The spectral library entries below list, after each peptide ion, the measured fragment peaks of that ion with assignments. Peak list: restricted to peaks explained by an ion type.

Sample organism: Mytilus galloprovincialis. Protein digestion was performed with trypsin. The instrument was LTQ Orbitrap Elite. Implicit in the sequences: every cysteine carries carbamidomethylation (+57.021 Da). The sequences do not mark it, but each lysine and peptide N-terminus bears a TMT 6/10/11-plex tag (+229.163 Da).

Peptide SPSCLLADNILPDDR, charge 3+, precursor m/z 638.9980
133.043	18	imm(C(cam))
158.092	6	y1-17
175.119	24	y1
213.086	6	internal-PD
230.077	10	internal-DN
230.170	21	tag ion
289.207	9	a1
290.145	61	y2
301.114	8	internal-ADN
317.202	20	b1
328.113	7	internal-PDD
388.145	8	y3-17
405.173	7	y3
473.292	5	a3
483.275	15	b3-18
485.197	17	y4-17
501.285	22	b3
502.224	28	y4
615.307	17	y5
633.321	27	parent-17(3+)
661.316	100	b4
728.390	10	y6
746.404	23	a5
774.400	66	b5
957.456	11	y8
1028.494	9	y9
1073.538	15	b8
1187.578	16	b9
Confidence in the match: 99%

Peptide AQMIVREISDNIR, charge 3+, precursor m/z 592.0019
102.054	36	imm(E)
175.119	80	y1
230.170	98	tag ion
271.175	11	y2-17
288.202	16	y2
343.161	16	internal-DNI
385.218	14	y3-17
402.245	100	y3
517.272	60	y4
673.366	16	y11(2+)
928.560	32	b6
Confidence in the match: 98%